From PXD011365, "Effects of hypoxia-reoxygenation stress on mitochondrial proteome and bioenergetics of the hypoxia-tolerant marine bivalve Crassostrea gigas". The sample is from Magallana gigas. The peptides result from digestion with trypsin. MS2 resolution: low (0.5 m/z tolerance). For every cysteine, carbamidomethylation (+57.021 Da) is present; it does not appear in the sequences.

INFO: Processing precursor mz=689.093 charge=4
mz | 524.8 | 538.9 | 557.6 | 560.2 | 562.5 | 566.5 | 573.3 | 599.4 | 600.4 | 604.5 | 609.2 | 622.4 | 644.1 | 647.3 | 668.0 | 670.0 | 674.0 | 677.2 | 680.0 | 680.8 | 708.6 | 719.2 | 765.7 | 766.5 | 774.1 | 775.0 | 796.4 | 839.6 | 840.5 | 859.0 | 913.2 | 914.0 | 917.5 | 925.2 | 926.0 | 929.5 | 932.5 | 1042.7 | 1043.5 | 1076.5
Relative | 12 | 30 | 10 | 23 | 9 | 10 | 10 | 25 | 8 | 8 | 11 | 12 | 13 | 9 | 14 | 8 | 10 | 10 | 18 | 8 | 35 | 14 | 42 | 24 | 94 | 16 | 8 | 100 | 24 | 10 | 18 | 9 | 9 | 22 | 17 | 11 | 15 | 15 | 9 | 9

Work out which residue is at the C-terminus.
Residue: lysine (K).

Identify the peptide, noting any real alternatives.
TLKDVEENFMMEYPLKDAPVQQK
Est. probability: 0.99

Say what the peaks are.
{"839.6": "y14(2+)", "774.1": "y13(2+)", "708.6": "y12(2+)", "538.9": "b9(2+)", "599.4": "y5", "913.2": "y15(2+)", "1042.7": "b17(2+)", "644.1": "y11(2+)", "929.5": "b8", "647.3": "y16(3+)", "562.5": "y10(2+)", "1076.5": "b9", "670.0": "b11(2+)", "604.5": "b10(2+)", "600.4": "y5+i"}

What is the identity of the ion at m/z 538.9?
The peak at m/z 538.9 is b9(2+): the first 9 residues (TLKDVEENF), charge 2+.

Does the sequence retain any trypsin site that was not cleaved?
2: after K3 and K16.